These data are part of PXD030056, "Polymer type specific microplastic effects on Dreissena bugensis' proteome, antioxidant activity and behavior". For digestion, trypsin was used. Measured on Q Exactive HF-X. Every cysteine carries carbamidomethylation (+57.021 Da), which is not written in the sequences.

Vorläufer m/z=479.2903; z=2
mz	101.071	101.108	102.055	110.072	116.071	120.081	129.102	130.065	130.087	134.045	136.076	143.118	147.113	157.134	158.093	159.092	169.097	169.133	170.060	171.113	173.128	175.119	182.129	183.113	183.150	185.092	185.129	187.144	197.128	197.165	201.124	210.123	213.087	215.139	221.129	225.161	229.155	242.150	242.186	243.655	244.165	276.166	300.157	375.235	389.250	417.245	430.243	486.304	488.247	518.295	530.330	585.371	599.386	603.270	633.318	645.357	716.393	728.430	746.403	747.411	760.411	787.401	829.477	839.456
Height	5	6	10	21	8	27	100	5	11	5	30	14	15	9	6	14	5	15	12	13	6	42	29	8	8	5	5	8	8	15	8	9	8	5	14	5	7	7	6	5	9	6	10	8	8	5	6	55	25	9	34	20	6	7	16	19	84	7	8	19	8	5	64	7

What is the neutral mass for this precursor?
956.566 Da, i.e. (m/z − 1.00728) × 2.

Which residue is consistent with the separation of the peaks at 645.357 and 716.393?
Observed difference: 71.036. Matching residue: alanine (A). Residue mass: 71.037.

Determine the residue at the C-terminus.
R = arginine.

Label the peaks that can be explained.
175.119 -> y1 | 417.245 -> y3 | 530.330 -> y4 | 645.357 -> y5 | 716.393 -> y6 | 829.477 -> y7 | 242.186 -> b2 | 158.093 -> y1-NH3 | 225.161 -> b2-NH3 | 101.108 -> a1 | 300.157 -> int. LAD | 102.055 -> immonium E

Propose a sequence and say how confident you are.
1) KLADLIER - firm, 99%

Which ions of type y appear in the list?
y1, y3, y4, y5, y6 and y7.

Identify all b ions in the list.
b2.